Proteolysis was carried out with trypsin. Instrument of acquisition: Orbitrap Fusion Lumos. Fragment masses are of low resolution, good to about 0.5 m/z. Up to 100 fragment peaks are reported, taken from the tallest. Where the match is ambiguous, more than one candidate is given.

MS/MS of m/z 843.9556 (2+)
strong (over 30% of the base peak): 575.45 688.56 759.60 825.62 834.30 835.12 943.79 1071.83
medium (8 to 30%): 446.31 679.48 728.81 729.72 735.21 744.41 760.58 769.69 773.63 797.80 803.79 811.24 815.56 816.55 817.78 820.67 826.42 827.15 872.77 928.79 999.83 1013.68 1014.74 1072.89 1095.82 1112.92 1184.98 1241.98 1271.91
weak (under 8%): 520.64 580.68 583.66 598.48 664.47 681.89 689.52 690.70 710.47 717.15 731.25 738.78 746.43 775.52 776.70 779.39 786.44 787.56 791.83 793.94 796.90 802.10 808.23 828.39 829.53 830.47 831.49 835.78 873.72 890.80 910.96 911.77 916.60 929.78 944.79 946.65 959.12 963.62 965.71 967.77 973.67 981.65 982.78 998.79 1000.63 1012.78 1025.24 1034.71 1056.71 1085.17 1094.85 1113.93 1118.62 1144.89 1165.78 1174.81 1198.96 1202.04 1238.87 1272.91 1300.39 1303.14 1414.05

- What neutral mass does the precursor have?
  1685.897 Da, i.e. (m/z − 1.00728) × 2.

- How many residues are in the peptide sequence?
  Residue count: 16.

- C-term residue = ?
  R, that is, arginine.

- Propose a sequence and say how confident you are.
  LSSQSIQALAIEGDVR (secure, 99%)

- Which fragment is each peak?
  - y(10), 1071.83
- y(7), 759.60
- y(9), 943.79
- y(5), 575.45
- y(6), 688.56
- y(8), 872.77
- b(11), 1112.92
- y(12), 1271.91
- y(4), 446.31
- y(14)-H2O++, 735.21
- y(10) isotope, 1072.89
- y(7) isotope, 760.58
- b(12), 1241.98
- y(11), 1184.98
- b(8), 815.56
- b(9), 928.79
- b(11)-NH3, 1095.82
- b(10), 999.83
- y(9) isotope, 944.79
- b(11)-H2O, 1094.85
- b(9) isotope, 929.78
- b(11) isotope, 1113.93
- y(12) isotope, 1272.91
- b(14), 1414.05
- b(6)-H2O, 598.48
- b(10)-H2O, 981.65
- y(6) isotope, 689.52
- y(8) isotope, 873.72

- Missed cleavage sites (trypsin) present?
  No missed sites.

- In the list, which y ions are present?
  y4, y5, y6, y7, y8, y9, y10, y11 and y12.